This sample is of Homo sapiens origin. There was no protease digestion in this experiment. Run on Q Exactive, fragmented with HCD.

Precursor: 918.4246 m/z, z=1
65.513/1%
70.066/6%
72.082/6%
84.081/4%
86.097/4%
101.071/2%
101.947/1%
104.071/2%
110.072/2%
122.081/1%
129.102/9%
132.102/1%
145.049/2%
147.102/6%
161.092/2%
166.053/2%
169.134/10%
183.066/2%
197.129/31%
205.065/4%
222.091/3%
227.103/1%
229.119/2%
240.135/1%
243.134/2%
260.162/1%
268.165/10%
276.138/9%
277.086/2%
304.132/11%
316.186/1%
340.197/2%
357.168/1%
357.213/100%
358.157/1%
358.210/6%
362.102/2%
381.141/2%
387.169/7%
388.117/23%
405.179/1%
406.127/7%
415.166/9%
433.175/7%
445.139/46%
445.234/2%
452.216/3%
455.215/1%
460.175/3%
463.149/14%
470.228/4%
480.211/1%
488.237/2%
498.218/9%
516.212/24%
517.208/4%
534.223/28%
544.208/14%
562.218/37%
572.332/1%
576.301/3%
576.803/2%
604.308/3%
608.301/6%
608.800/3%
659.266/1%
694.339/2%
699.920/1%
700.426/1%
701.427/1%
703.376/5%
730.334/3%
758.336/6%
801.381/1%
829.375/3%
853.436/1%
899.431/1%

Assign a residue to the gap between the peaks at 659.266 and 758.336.
Difference 99.070, in line with valine (V) (residue mass 99.068).

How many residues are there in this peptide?
A total of 9 residues.

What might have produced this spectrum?
EEM(+15.99)GVPVAA
Posterior probability: 0.99

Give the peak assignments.
y4 (357.213), b4-H2O (445.139), b5 (562.218), internal-VP (197.129), a5 (534.223), b4 (463.149), b5-H2O (544.208), internal-M(+15.99)GV (304.132), internal-VP-CO (169.134), internal-PVA (268.165), b5-CH4SO (498.218), internal-EM(+15.99)GV (433.175), b3 (406.127), Imm-P (70.066), b7 (758.336), Imm-V (72.082), internal-M(+15.99)G (205.065), b8 (829.375), y2 (161.092), b7-CH4SO (694.339), internal-EM(+15.99) (277.086), y3 (260.162), b6 (659.266), a8 (801.381)

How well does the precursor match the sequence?
Theory gives m/z 918.4237; the error is then +1.0 ppm.

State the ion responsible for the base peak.
Identity of m/z 357.213: y4 - the last 4 residues (PVAA), charge 1+.

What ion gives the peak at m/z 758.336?
At m/z 758.336: b7, corresponding to the first 7 residues (EEMGVPV), charge 1+.